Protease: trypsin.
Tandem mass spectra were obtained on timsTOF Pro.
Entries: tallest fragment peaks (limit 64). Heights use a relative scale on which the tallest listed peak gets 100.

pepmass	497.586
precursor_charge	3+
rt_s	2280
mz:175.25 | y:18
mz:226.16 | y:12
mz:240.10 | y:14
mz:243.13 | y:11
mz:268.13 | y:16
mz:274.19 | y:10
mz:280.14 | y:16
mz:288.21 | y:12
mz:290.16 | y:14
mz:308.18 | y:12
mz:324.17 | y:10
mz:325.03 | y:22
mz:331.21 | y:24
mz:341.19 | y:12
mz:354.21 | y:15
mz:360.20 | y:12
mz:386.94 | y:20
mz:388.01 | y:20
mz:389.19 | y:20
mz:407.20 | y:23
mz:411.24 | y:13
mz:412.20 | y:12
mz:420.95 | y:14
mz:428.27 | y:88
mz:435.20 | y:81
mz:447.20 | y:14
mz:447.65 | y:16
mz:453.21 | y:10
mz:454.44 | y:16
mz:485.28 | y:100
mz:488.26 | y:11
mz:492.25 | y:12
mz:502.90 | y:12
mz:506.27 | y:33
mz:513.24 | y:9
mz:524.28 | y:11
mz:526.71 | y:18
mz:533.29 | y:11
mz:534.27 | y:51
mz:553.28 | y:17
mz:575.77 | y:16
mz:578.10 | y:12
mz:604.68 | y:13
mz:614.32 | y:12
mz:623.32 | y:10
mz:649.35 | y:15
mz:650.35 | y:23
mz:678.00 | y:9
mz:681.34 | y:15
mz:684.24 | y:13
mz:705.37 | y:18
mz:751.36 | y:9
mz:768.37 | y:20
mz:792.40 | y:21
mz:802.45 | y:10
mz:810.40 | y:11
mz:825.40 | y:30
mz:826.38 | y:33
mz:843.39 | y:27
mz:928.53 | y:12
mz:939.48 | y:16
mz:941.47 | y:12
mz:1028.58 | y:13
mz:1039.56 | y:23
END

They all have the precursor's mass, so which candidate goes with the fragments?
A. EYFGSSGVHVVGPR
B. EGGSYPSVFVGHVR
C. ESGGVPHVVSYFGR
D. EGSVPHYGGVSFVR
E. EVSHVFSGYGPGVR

E.

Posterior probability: 99%
Identified fragments:
y2 274.19
y3 331.21
y4 428.27
y5 485.28
y7 705.37
y8 792.40
y9 939.48
y13^2 681.34
b4 453.21
b8 843.39
y4-NH3 411.24
b4-H2O 435.20
b5-H2O 534.27
b7-H2O 768.37
b8-H2O 825.40